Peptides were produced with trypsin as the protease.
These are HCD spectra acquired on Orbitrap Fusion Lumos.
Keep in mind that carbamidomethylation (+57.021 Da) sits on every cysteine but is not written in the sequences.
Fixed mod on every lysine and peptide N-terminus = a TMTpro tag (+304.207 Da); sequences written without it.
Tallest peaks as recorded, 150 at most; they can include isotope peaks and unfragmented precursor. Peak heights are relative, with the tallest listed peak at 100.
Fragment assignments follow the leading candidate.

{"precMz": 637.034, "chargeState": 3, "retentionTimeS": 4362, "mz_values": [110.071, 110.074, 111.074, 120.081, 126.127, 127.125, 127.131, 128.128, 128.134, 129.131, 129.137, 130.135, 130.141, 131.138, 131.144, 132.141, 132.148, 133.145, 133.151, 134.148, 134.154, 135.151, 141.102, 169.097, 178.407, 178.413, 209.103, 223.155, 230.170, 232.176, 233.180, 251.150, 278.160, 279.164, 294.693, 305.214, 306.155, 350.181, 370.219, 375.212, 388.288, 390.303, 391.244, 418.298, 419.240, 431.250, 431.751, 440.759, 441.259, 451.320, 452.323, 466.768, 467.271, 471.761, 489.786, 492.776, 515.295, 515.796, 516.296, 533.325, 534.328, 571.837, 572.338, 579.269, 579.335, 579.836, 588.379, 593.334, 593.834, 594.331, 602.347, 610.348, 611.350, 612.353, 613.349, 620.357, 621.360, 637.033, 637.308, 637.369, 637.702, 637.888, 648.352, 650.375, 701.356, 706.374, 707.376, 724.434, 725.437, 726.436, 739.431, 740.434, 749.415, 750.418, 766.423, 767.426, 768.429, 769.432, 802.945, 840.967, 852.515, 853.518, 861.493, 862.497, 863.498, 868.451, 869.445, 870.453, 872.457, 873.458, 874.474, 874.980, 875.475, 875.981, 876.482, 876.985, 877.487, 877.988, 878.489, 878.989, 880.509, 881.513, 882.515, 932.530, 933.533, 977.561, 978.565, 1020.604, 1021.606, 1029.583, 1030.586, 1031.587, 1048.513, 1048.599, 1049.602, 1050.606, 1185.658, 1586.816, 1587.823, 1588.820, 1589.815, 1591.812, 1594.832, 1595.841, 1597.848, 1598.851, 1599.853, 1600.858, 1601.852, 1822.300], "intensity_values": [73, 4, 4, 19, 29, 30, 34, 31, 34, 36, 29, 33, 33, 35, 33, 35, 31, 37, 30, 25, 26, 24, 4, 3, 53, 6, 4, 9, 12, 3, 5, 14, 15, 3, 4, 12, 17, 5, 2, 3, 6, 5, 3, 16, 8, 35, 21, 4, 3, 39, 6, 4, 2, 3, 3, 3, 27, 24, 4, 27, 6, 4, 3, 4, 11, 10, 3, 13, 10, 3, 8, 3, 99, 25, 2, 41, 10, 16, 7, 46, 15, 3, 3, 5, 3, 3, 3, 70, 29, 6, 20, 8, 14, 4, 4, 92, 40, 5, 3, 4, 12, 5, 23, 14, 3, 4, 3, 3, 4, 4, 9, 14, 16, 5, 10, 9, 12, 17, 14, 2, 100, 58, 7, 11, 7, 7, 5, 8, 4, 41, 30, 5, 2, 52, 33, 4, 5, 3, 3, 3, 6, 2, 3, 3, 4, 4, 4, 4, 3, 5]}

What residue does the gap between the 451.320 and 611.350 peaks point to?
Delta = 160.030; match: cysteine (C) with carbamidomethylation (residue mass 160.031).

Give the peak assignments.
880.509 -> b5 | 611.350 -> y2 | 767.426 -> b4 | 110.071 -> immonium H | 724.434 -> y3 | 881.513 -> b5 M+1 | 1048.599 -> b7 | 1029.583 -> y6 | 620.357 -> b3 | 768.429 -> b4 M+1 | 451.320 -> y1 | 133.145 -> reporter ion | 129.131 -> reporter ion | 131.138 -> reporter ion | 132.141 -> reporter ion | 431.250 -> y4(2+) | 127.131 -> reporter ion | 128.134 -> reporter ion | 130.135 -> reporter ion | 1049.602 -> b7 M+1 | 131.144 -> reporter ion | 130.141 -> reporter ion | 132.148 -> reporter ion | 128.128 -> reporter ion | 133.151 -> reporter ion | 1030.586 -> y6 M+1 | 127.125 -> reporter ion | 725.437 -> y3 M+1 | 126.127 -> reporter ion | 129.137 -> reporter ion | 515.295 -> y6(2+) | 533.325 -> b2 | 134.154 -> reporter ion | 134.148 -> reporter ion | 612.353 -> y2 M+1 | 515.796 -> y6(2+) M+1 | 135.151 -> reporter ion | 861.493 -> y4 | 431.751 -> y4(2+) M+1 | 739.431 -> a4 | 120.081 -> immonium F | 306.155 -> internal PAH | 637.033 -> parent(3+) | 418.298 -> b1 | 862.497 -> y4 M+1 | 251.150 -> internal HL | 749.415 -> b4-H2O | 593.334 -> b8(2+) | 852.515 -> a5 | 305.214 -> intact tag | 932.530 -> y5 | 593.834 -> b8(2+) M+1 | 621.360 -> b3 M+1 | 223.155 -> internal HL-CO | 1020.604 -> a7 | 602.347 -> b3-H2O | 740.434 -> a4 M+1 | 419.240 -> internal LPAH | 882.515 -> b5 M+2 | 933.533 -> y5 M+1 | 977.561 -> b6 | 534.328 -> b2 M+1 | 452.323 -> y1 M+1 | 726.436 -> y3 M+2 | 1031.587 -> y6 M+2 | 978.565 -> b6 M+1 | 853.518 -> a5 M+1 | 1185.658 -> b8 | 769.432 -> b4 M+2 | 390.303 -> a1 | 571.837 -> y7(2+) | 1021.606 -> a7 M+1 | 141.102 -> internal PA-CO | 750.418 -> b4-H2O M+1 | 1050.606 -> b7 M+2 | 209.103 -> internal AH | 516.296 -> y6(2+) M+2 | 466.768 -> y5(2+) | 579.269 -> internal PAHLC | 111.074 -> immonium H M+1 | 594.331 -> b8(2+) M+2 | 169.097 -> internal PA | 863.498 -> y4 M+2 | 572.338 -> y7(2+) M+1 | 467.271 -> y5(2+) M+1

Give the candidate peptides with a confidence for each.
LDSFLPAHLCK, 99%

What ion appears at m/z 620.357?
The ion at m/z 620.357 is b3, corresponding to the first 3 residues (LDS), charge 1+.

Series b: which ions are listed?
b1, b2, b3, b4, b5, b6, b7 and b8.

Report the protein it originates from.
Putative FERM domain-containing protein FRMD8P1 (FRMD8P1, Q9BZ68), residues 197 to 207; it is shared, with other genes numbering 1.

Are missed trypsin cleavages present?
Zero missed sites.